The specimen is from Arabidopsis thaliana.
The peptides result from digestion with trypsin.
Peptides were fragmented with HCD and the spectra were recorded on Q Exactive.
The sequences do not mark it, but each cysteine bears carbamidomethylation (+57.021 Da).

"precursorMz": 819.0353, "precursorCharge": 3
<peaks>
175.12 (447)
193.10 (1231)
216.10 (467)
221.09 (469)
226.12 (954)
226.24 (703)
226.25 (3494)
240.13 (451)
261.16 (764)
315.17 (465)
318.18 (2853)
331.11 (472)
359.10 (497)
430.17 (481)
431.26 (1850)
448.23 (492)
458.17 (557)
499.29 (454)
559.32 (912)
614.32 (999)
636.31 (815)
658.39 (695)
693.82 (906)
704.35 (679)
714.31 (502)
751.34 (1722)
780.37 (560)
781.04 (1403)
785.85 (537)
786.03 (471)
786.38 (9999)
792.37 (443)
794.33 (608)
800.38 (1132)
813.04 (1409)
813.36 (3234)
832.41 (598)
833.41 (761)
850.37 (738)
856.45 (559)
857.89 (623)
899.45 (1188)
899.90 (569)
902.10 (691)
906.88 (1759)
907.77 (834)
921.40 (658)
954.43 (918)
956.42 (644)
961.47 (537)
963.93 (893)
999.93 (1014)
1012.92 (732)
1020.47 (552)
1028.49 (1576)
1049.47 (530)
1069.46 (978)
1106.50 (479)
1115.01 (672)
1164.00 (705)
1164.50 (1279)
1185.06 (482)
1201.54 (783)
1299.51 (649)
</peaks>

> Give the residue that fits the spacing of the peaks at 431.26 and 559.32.
A difference of 128.06 is observed; it matches glutamine (Q), residue mass 128.06.

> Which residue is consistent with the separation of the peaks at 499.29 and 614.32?
They sit 115.03 apart, and that matches aspartate (D) (residue mass 115.03).

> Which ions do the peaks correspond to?
261.16 (y2); 315.17 (b3); 318.18 (y3); 431.26 (y4); 499.29 (b5); 559.32 (y5); 614.32 (b6); 636.31 (b12++); 658.39 (y6); 693.82 (b13++); 714.31 (y12++); 751.34 (b14++); 785.85 (b15-H3PO4++); 786.38 (prec-H3PO4+++); 800.38 (b8); 813.04 (prec-H2O+++); 813.36 (prec-NH3+++); 850.37 (b16-H3PO4++); 856.45 (y8-H3PO4); 899.45 (b9); 899.90 (b17-H3PO4++); 921.40 (y16++); 954.43 (y8); 963.93 (b18-H3PO4++); 1012.92 (b18++); 1020.47 (b19-H3PO4++); 1028.49 (b10); 1069.46 (y9); 1115.01 (y21-H3PO4++); 1164.00 (y21++); 1164.50 (y21++ iso1); 1201.54 (y11-H3PO4); 1299.51 (y11)

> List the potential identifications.
1. KGELADGEVEKDDDS(ph)EVQIGNK [99%]

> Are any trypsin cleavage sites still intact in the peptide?
Cleavage did not occur after K1 and K11; the total is 2.